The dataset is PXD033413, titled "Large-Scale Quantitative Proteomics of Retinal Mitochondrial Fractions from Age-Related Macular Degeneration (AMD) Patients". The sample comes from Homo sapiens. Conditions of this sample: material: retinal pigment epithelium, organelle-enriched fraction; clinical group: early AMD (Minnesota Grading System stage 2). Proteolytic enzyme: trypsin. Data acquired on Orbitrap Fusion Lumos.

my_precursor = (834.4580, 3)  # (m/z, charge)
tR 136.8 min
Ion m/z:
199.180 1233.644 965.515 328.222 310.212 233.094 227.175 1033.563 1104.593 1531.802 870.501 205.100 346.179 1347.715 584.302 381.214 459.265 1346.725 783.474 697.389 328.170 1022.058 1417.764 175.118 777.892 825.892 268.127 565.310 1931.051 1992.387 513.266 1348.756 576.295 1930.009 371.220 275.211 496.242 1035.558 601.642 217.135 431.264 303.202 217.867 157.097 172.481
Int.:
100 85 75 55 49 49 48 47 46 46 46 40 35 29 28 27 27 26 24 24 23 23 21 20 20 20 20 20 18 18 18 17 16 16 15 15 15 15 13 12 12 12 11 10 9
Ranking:
  IITMLPTSINAIEAYSGAN[Ammonia-loss]GILKK | moderate, 70%
Identified fragments: 199.180 a2 | 205.100 internal TM-CO | 227.175 b2 | 233.094 internal TM | 268.127 internal N[Ammonia-loss]GI | 310.212 b3-H2O | 328.170 internal ITM-H2O | 328.222 b3 | 346.179 internal ITM | 381.214 internal N[Ammonia-loss]GIL | 431.264 a4 | 459.265 b4 | 513.266 internal PTSIN | 584.302 internal PTSINA | 783.474 y8 | 870.501 y9 | 965.515 y19 2+ | 1022.058 y20 2+ | 1033.563 y10 | 1104.593 y11 | 1233.644 y12 | 1346.725 y13 | 1417.764 y14 | 1531.802 y15 | 1930.009 y19